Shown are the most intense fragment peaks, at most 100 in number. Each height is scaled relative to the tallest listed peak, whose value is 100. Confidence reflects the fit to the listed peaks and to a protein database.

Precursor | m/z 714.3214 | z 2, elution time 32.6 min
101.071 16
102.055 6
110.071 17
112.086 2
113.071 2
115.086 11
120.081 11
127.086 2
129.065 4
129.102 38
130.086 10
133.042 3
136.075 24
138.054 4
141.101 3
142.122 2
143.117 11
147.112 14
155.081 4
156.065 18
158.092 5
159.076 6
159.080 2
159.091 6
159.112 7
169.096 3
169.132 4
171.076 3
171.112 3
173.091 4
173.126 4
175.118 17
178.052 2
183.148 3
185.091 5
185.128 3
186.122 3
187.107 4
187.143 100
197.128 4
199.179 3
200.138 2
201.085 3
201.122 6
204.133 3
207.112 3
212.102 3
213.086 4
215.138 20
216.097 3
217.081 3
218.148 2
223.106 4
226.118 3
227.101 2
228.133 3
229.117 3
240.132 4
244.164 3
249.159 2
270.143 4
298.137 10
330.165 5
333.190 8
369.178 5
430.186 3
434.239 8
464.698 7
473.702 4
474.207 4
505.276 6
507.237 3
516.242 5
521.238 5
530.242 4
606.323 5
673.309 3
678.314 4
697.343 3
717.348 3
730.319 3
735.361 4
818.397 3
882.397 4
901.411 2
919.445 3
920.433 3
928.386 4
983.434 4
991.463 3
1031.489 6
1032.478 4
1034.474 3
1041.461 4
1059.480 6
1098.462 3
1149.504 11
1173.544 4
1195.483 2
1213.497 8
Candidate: TLDDTM(+15.99)ETATWK
Estimated confidence: secure
Mods: oxidation on M6
Molecular formula: C60H94N14O24S
Intensity explained: 43%
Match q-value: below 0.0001
Taxon: Phaeodactylum tricornutum
Order not shown by the fragments: T1-L2
Peak identities: 147.112 y_1; 333.190 y_2; 434.239 y_3; 505.276 y_4; 606.323 y_5; 735.361 y_6; 882.397 y_7; 983.434 y_8; 1098.462 y_9; 1213.497 y_10; 215.138 b_2; 330.165 b_3; 129.102 y_1-18; 130.086 y_1-17; 717.348 y_6-18; 818.397 y_7-64; 919.445 y_8-64; 1034.474 y_9-64; 1149.504 y_10-64; 1195.483 y_10-18; 197.128 b_2-18; 187.143 a_2; 102.055 imm E; 159.091 imm W

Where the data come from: Sample origin: Phaeodactylum tricornutum. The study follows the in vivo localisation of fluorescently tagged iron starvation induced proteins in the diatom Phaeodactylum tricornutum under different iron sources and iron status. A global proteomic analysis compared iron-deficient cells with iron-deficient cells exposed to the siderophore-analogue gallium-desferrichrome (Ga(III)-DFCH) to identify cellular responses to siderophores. Experimental condition: material: cells. The peptides result from digestion with trypsin. Spectra from Q Exactive Plus.